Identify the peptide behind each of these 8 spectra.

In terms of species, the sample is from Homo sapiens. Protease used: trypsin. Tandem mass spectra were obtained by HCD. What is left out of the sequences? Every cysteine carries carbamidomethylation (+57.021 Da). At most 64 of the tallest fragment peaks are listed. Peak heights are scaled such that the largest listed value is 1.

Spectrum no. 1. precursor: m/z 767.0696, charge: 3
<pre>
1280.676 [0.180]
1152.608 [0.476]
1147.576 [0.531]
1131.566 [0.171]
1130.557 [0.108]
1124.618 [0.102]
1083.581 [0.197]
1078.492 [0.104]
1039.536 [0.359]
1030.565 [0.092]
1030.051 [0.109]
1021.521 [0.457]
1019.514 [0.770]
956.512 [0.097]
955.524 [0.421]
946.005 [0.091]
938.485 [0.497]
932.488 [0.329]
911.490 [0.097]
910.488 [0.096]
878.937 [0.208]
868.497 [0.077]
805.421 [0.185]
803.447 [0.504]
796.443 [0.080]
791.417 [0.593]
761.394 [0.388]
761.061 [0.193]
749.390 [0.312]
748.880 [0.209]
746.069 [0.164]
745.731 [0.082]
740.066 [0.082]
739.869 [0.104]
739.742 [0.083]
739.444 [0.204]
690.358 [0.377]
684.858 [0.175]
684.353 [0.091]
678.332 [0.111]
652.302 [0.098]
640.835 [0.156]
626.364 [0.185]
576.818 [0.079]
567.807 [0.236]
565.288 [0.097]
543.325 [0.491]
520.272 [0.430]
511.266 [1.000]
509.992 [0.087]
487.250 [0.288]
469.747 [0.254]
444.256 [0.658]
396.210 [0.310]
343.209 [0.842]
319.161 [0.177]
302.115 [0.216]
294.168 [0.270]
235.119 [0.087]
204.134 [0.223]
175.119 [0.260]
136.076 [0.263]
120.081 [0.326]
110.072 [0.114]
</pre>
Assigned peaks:
| m/z | ion |
|---|---|
| 175.12 | y(1) |
| 343.21 | y(3) |
| 444.26 | y(4) |
| 543.33 | y(5) |
| 690.36 | y(6) |
| 803.45 | y(7) |
| 932.49 | y(8) |
| 1019.51 | y(9) |
| 1147.58 | y(10) |
| 294.17 | b(2) |
| 678.33 | b(6) |
| 791.42 | b(7) |
| 396.21 | b(7)^2 |
| 938.49 | b(8) |
| 469.75 | b(8)^2 |
| 1039.54 | b(9) |
| 1152.61 | b(10) |
| 576.82 | b(10)^2 |
| 1280.68 | b(11) |
| 640.84 | b(11)^2 |
| 684.35 | b(12)^2 |
| 748.88 | b(13)^2 |
| 805.42 | b(14)^2 |
| 878.94 | b(15)^2 |
| 626.36 | y(6)-CH4SO |
| 739.44 | y(7)-CH4SO |
| 955.52 | y(9)-CH4SO |
| 1083.58 | y(10)-CH4SO |
| 1130.56 | y(10)-NH3 |
| 565.29 | y(10)-H2O^2 |
| 1021.52 | b(9)-H2O |
| 511.27 | b(9)-H2O^2 |
| 567.81 | b(10)-H2O^2 |
| 739.87 | b(13)-H2O^2 |
| 910.49 | a(8) |
| 1124.62 | a(10) |
| 745.73 | precursor-CH4SO^3 |
| 761.06 | precursor-H2O^3 |
| 761.39 | precursor-NH3^3 |
| 235.12 | int(HP) |
| 110.07 | imm. H |
| 120.08 | imm. F |
| 746.07 | precursor-CH4SO^3 isotope |
| 911.49 | a(8) isotope |
Candidate: RHPETGLFTLQSELM(ox)VTPAR, probability 99%
Mods: oxidation on M15
Precursor error: +3.4 ppm

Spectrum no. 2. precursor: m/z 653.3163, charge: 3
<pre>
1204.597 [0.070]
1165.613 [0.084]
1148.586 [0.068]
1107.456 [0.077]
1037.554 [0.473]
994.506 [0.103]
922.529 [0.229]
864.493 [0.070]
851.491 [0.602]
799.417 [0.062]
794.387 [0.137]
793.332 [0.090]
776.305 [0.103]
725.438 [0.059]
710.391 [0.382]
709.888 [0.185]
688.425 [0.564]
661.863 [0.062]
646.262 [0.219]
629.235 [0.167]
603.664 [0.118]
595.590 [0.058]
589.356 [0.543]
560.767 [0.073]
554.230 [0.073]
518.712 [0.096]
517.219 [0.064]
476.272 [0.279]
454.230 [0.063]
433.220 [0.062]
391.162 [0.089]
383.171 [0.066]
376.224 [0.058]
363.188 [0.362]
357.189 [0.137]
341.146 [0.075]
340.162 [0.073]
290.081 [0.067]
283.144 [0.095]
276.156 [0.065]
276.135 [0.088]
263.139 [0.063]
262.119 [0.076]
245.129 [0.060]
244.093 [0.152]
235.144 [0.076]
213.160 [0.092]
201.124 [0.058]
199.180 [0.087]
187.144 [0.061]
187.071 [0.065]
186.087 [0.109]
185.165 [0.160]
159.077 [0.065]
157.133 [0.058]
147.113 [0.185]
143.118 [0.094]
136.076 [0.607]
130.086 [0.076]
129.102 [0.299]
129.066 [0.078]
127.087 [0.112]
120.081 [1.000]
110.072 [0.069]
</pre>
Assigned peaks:
| m/z | ion |
|---|---|
| 147.11 | y(1) |
| 276.16 | y(2) |
| 363.19 | y(3) |
| 476.27 | y(4) |
| 589.36 | y(5) |
| 688.43 | y(6) |
| 851.49 | y(7) |
| 922.53 | y(8) |
| 1037.55 | y(9) |
| 1165.61 | y(10) |
| 357.19 | b(3) |
| 517.22 | b(4) |
| 646.26 | b(5) |
| 793.33 | b(6) |
| 518.71 | b(8)^2 |
| 1107.46 | b(9) |
| 554.23 | b(9)^2 |
| 129.10 | y(1)-H2O |
| 130.09 | y(1)-NH3 |
| 1148.59 | y(10)-NH3 |
| 340.16 | b(3)-NH3 |
| 629.24 | b(5)-NH3 |
| 776.31 | b(6)-NH3 |
| 159.08 | int(DA-CO) |
| 185.17 | int(VL-CO) |
| 187.07 | int(DA) |
| 201.12 | int(LS) |
| 213.16 | int(VL) |
| 235.14 | int(YV-CO) |
| 244.09 | int(QD) |
| 263.14 | int(YV) |
| 276.14 | int(FQ) |
| 290.08 | int(CE) |
| 376.22 | int(YVL) |
| 391.16 | int(FQD) |
| 120.08 | imm. F |
| 136.08 | imm. Y |
Candidate: (carb)-GQKCEFQDAYVLLSEK, probability 98%
Mods: carbamylation on the N-terminus
Precursor error: +1.0 ppm

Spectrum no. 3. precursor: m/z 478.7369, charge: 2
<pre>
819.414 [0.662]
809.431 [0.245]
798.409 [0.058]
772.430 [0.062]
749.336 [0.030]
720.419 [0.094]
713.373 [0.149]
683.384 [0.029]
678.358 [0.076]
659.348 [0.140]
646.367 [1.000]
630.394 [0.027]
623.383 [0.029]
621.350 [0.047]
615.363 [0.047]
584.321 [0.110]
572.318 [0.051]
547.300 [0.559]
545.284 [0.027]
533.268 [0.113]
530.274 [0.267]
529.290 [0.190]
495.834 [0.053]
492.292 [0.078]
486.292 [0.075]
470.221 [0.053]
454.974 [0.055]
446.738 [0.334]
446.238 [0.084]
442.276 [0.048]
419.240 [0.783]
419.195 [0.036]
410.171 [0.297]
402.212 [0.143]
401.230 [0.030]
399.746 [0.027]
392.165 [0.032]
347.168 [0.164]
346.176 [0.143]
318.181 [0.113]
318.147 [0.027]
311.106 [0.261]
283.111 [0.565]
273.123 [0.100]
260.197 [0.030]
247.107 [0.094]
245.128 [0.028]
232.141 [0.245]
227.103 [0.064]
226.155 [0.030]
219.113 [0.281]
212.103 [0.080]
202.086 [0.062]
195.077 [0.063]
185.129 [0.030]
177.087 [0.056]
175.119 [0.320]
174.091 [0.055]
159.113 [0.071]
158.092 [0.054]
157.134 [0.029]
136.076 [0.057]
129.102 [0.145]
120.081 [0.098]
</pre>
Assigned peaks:
| m/z | ion |
|---|---|
| 175.12 | y(1) |
| 419.24 | y(3) |
| 547.30 | y(4) |
| 646.37 | y(5) |
| 809.43 | y(6) |
| 311.11 | b(2) |
| 410.17 | b(3) |
| 158.09 | y(1)-NH3 |
| 401.23 | y(3)-H2O |
| 402.21 | y(3)-NH3 |
| 529.29 | y(4)-H2O |
| 530.27 | y(4)-NH3 |
| 247.11 | b(2)-CH4SO |
| 346.18 | b(3)-CH4SO |
| 392.17 | b(3)-H2O |
| 283.11 | a(2) |
| 446.74 | precursor-CH4SO^2 |
| 470.22 | precursor-NH3^2 |
| 245.13 | int(PF) |
| 120.08 | imm. F |
| 136.08 | imm. Y |
Candidate: M(ox)YVQPFR, probability 99%
Mods: oxidation on M1
Precursor error: +0.7 ppm

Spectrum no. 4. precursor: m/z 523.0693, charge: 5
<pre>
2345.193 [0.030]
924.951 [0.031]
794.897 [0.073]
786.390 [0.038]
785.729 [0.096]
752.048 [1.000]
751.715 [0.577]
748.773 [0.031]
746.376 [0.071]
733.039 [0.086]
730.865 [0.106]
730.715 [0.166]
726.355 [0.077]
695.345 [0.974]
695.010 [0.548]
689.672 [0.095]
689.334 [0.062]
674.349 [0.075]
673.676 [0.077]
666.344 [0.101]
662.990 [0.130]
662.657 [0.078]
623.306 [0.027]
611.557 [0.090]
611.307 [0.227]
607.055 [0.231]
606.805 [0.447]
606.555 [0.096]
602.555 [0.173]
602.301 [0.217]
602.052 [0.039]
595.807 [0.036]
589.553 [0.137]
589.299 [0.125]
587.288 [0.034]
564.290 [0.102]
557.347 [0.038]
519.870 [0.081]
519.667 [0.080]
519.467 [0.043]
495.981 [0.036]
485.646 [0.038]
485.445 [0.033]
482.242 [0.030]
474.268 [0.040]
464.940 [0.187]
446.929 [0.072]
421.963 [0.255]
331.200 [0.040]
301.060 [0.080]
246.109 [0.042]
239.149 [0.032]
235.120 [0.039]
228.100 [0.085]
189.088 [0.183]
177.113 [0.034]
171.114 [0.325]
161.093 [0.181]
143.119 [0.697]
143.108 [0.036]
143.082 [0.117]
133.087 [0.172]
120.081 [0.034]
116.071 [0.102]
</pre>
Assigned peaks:
| m/z | ion |
|---|---|
| 474.27 | y(4) |
| 589.30 | y(5) |
| 726.36 | y(6) |
| 666.34 | y(11)^2 |
| 730.87 | y(12)^2 |
| 794.90 | y(13)^2 |
| 924.95 | y(15)^2 |
| 662.66 | y(16)^3 |
| 695.01 | y(17)^3 |
| 751.72 | y(19)^3 |
| 171.11 | b(2) |
| 786.39 | y(13)-NH3^2 |
| 143.12 | a(2) |
| 519.47 | precursor-H2O^5 |
| 519.67 | precursor-NH3^5 |
| 228.10 | int(STG-H2O) |
| 246.11 | int(STG) |
| 519.87 | precursor-NH3^5 isotope |
| 662.99 | y(16)^3 isotope |
| 695.35 | y(17)^3 isotope |
| 752.05 | y(19)^3 isotope |
Candidate: AVSTGLPHM(ox)IQELQNHIHDEGLR, probability 99%
Mods: oxidation on M9
Precursor error: +4.9 ppm

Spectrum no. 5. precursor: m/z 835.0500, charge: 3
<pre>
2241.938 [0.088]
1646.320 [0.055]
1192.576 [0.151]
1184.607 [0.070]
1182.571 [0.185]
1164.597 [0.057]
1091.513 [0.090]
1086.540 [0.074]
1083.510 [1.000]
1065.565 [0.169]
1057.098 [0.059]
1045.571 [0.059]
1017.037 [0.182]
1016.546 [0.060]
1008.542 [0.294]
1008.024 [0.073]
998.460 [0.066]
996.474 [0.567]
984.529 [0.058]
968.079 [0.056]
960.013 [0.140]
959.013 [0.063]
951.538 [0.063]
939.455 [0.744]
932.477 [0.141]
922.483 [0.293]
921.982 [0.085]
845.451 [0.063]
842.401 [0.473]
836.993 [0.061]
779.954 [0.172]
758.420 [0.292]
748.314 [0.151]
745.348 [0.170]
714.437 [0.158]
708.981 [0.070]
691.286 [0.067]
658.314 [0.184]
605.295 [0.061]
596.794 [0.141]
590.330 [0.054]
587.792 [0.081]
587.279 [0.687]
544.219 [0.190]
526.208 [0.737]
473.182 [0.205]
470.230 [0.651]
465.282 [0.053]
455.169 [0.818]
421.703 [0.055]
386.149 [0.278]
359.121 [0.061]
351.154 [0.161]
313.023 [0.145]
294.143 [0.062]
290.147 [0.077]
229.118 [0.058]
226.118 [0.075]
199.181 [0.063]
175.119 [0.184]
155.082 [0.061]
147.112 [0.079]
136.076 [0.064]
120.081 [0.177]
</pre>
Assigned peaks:
| m/z | ion |
|---|---|
| 175.12 | y(1) |
| 290.15 | y(2) |
| 587.28 | y(5) |
| 294.14 | y(5)^2 |
| 658.31 | y(6) |
| 745.35 | y(7) |
| 842.40 | y(8) |
| 421.70 | y(8)^2 |
| 939.46 | y(9) |
| 470.23 | y(9)^2 |
| 996.47 | y(10) |
| 1083.51 | y(11) |
| 1182.57 | y(12) |
| 155.08 | int(GP) |
| 359.12 | int(DDQ) |
| 120.08 | imm. F |
Candidate: (ac)-NVMSAFGLTDDQVSGPPSAPAEDR, probability 90%
Mods: acetylation on the N-terminus
Precursor error: -2.0 ppm

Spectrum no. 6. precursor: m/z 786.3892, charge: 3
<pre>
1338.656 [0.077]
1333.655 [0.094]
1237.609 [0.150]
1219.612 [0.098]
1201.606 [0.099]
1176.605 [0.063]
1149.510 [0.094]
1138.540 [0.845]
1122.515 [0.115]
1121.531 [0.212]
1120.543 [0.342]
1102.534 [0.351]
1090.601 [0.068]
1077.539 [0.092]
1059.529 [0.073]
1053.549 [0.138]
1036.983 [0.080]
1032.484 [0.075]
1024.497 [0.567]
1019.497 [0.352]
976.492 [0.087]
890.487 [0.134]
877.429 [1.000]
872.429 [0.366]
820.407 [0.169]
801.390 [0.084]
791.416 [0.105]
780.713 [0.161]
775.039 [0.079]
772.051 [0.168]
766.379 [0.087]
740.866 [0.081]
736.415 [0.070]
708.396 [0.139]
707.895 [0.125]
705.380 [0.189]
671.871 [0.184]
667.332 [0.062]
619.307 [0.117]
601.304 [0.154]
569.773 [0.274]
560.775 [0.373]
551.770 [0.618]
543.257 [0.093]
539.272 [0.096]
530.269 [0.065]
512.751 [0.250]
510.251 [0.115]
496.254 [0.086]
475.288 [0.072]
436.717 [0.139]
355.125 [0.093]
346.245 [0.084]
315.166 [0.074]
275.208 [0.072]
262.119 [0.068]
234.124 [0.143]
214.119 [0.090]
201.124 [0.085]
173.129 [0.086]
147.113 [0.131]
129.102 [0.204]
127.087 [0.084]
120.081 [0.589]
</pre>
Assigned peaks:
| m/z | ion |
|---|---|
| 147.11 | y(1) |
| 275.21 | y(2) |
| 346.25 | y(3) |
| 475.29 | y(4) |
| 705.38 | y(6) |
| 820.41 | y(7) |
| 877.43 | y(8) |
| 1024.50 | y(9) |
| 512.75 | y(9)^2 |
| 1138.54 | y(10) |
| 569.77 | y(10)^2 |
| 1237.61 | y(11) |
| 619.31 | y(11)^2 |
| 1338.66 | y(12) |
| 1036.98 | y(18)^2 |
| 801.39 | b(6) |
| 872.43 | b(7) |
| 436.72 | b(7)^2 |
| 1019.50 | b(8) |
| 510.25 | b(8)^2 |
| 1120.54 | b(9) |
| 560.78 | b(9)^2 |
| 1219.61 | b(10) |
| 1333.66 | b(11) |
| 667.33 | b(11)^2 |
| 740.87 | b(12)^2 |
| 129.10 | y(1)-H2O |
| 1102.53 | b(9)-H2O |
| 551.77 | b(9)-H2O^2 |
| 1201.61 | b(10)-H2O |
| 601.30 | b(10)-H2O^2 |
| 780.71 | precursor-NH3^3 |
| 173.13 | int(TV-CO) |
| 201.12 | int(TV) |
| 214.12 | int(VN) |
| 234.12 | int(NF-CO) |
| 262.12 | int(NF) |
| 315.17 | int(TVN) |
| 120.08 | imm. F |
Candidate: (carb)-KLYHSEAFTVNFGDTEEAKK, probability 99%
Mods: carbamylation on the N-terminus
Precursor error: +5.2 ppm

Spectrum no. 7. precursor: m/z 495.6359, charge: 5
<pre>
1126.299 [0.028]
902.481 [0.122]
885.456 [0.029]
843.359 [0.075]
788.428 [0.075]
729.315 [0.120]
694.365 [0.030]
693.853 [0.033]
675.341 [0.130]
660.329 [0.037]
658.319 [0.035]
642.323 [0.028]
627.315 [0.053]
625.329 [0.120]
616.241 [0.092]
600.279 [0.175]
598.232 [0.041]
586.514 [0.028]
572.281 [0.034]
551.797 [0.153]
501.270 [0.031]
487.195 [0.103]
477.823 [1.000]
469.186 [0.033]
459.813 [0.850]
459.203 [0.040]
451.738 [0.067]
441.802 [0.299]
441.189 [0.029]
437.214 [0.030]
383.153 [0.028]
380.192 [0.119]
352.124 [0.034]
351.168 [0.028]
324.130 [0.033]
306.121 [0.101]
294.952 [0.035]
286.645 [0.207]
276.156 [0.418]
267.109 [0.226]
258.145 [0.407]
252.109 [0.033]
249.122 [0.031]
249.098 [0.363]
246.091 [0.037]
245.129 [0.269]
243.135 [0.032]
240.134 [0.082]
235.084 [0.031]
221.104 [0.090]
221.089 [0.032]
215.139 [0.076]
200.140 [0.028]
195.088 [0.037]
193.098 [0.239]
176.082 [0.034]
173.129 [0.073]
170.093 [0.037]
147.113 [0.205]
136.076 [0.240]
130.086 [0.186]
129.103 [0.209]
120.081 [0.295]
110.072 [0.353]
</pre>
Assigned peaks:
| m/z | ion |
|---|---|
| 147.11 | y(1) |
| 276.16 | y(2) |
| 675.34 | y(5) |
| 788.43 | y(6) |
| 902.48 | y(7) |
| 451.74 | y(7)^2 |
| 501.27 | y(8)^2 |
| 551.80 | y(9)^2 |
| 625.33 | y(10)^2 |
| 693.85 | y(11)^2 |
| 243.14 | b(2) |
| 380.19 | b(3) |
| 437.21 | b(4) |
| 600.28 | b(5) |
| 729.32 | b(6) |
| 843.36 | b(7) |
| 129.10 | y(1)-H2O |
| 130.09 | y(1)-NH3 |
| 258.15 | y(2)-H2O |
| 658.32 | y(5)-NH3 |
| 885.46 | y(7)-NH3 |
| 215.14 | a(2) |
| 572.28 | a(5) |
| 195.09 | int(HG) |
| 246.09 | int(NM) |
| 249.10 | int(EH-H2O) |
| 249.12 | int(FT) |
| 252.11 | int(NH) |
| 267.11 | int(EH) |
| 306.12 | int(EHG-H2O) |
| 324.13 | int(EHG) |
| 383.15 | int(MNH) |
| 487.20 | int(EHGY) |
| 110.07 | imm. H |
| 120.08 | imm. F |
| 136.08 | imm. Y |
Candidate: IEHGYENMNHFTVNLNREEK, probability 99%
Mods: none
Precursor error: -0.5 ppm

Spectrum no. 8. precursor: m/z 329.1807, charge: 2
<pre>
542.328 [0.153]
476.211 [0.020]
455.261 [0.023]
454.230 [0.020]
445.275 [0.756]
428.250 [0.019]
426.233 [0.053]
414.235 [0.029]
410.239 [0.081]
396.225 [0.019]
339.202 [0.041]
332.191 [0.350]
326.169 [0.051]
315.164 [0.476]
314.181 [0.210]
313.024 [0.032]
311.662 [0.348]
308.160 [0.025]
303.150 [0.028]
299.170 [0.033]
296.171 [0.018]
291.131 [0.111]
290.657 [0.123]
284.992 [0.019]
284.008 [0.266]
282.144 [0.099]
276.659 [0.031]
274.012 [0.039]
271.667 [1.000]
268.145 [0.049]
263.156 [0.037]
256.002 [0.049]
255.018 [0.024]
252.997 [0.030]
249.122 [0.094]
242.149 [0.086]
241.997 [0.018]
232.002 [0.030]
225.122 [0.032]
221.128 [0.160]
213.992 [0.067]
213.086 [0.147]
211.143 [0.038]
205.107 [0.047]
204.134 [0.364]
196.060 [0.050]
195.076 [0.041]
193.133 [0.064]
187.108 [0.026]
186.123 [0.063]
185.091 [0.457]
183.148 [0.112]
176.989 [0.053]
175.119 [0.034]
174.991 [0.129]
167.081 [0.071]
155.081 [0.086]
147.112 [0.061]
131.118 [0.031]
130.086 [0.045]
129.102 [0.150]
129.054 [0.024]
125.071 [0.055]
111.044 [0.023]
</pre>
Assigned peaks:
| m/z | ion |
|---|---|
| 147.11 | y(1) |
| 204.13 | y(2) |
| 332.19 | y(3) |
| 445.28 | y(4) |
| 542.33 | y(5) |
| 271.67 | y(5)^2 |
| 213.09 | b(2) |
| 326.17 | b(3) |
| 454.23 | b(4) |
| 129.10 | y(1)-H2O |
| 130.09 | y(1)-NH3 |
| 186.12 | y(2)-H2O |
| 187.11 | y(2)-NH3 |
| 314.18 | y(3)-H2O |
| 315.16 | y(3)-NH3 |
| 428.25 | y(4)-NH3 |
| 263.16 | y(5)-NH3^2 |
| 195.08 | b(2)-H2O |
| 308.16 | b(3)-H2O |
| 185.09 | a(2) |
| 426.23 | a(4) |
| 183.15 | int(PL-CO) |
| 211.14 | int(PL) |
| 242.15 | int(LQ) |
| 299.17 | int(LQG) |
| 339.20 | int(PLQ) |
| 396.23 | int(PLQG) |
Candidate: DPLQGK, probability 99%
Mods: none
Precursor error: -3.8 ppm